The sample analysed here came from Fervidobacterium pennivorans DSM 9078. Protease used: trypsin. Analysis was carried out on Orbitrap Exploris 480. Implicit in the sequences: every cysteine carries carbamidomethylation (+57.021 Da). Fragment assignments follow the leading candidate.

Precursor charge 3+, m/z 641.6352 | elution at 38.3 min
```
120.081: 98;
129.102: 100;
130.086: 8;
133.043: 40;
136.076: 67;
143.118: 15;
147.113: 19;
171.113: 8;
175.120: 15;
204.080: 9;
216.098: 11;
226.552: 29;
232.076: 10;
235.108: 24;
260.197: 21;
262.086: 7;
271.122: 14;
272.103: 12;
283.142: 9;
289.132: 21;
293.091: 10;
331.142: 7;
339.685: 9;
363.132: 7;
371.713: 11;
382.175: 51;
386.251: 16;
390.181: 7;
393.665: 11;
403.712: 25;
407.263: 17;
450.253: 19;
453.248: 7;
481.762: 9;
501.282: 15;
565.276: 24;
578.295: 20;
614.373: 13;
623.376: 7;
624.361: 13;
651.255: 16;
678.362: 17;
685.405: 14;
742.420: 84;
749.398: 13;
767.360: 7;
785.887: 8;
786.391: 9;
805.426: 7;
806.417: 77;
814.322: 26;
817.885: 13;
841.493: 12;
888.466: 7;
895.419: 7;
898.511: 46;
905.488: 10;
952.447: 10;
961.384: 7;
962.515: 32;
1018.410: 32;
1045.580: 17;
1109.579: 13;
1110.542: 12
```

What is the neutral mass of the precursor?
1921.884 Da, the result of (m/z minus 1.00728) times 3.

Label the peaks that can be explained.
120.081 [imm. F], 133.043 [a1], 136.076 [imm. Y], 175.120 [y1], 262.086 [internal TC], 271.122 [b2-H2O], 272.103 [b2-NH3], 283.142 [y4++], 289.132 [b2], 339.685 [y5++], 363.132 [internal TTC], 371.713 [y7-CH4SO++], 386.251 [y3-CH4SO], 390.181 [b3], 403.712 [y7++], 450.253 [y3], 453.248 [y8++], 481.762 [y9++], 565.276 [y4], 651.255 [b5], 678.362 [y5], 742.420 [y7-CH4SO], 749.398 [y6], 767.360 [y13++], 785.887 [y14-CH4SO++], 786.391 [y14-CH4SO++ isotope], 806.417 [y7], 814.322 [b6], 817.885 [y14++], 841.493 [y8-CH4SO], 888.466 [y8-NH3], 898.511 [y9-CH4SO], 905.488 [y8], 961.384 [b7], 962.515 [y9], 1018.410 [b8], 1045.580 [y10-CH4SO], 1109.579 [y10]

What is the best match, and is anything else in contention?
CKTTCYFGVGAIDKM[Oxidation]R, probability 0.99

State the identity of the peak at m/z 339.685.
Assignment for m/z 339.685: y5++, i.e. the last 5 residues (IDKMR), charge 2+.

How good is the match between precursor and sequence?
Error -0.6 ppm vs. calculated m/z 641.6356.